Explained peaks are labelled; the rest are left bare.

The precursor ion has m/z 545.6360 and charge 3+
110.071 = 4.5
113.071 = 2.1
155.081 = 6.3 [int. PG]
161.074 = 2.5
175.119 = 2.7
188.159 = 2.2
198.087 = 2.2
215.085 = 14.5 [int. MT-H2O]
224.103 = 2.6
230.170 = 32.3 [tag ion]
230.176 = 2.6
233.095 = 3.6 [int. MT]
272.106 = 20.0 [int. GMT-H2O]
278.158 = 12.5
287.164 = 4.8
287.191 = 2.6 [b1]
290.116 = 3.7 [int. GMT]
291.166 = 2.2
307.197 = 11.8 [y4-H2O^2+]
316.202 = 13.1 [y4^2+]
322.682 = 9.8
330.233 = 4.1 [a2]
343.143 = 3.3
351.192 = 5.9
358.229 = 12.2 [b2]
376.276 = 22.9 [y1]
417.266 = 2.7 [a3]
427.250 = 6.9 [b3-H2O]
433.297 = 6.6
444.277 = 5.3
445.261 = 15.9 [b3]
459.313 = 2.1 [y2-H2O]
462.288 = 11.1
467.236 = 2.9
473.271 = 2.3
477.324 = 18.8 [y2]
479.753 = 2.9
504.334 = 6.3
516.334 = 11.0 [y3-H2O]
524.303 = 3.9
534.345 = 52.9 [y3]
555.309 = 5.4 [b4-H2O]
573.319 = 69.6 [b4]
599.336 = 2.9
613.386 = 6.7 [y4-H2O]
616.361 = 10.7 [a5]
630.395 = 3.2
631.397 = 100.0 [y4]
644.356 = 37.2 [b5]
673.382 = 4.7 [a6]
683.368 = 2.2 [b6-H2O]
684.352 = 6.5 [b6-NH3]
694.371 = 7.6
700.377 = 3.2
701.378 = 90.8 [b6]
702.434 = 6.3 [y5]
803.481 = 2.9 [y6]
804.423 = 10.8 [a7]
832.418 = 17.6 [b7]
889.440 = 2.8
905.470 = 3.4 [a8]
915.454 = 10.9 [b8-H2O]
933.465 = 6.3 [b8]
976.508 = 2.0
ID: (tmt)-GASQAGMTAPGTK(tmt)
P(correct): 99%
Modified residues: a TMT 6/10/11-plex tag on the N-terminus and a TMT 6/10/11-plex tag on K13; Backbone bonds with an ion: 12 of 12; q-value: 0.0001

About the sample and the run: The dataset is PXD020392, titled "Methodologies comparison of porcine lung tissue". Sampled organism(s): Sus scrofa domesticus. The study compares lung proteomes of control pigs and pigs that breathed hydrogen sulfide, using this as a test case for MS2, SPS-MS3 and real-time-search MS3 acquisition of TMT-labelled peptides. All conditions are pooled in one TMT 11-plex, so each run holds a mix of control and H2S samples and differs only in acquisition method. Conditions of this sample: material: lung tissue; tmt mix: control and hydrogen sulfide inhalation lung samples; fraction: fraction 4. The protein sample was treated with trypsin for digestion. Data were collected with HCD fragmentation on Orbitrap Fusion Lumos.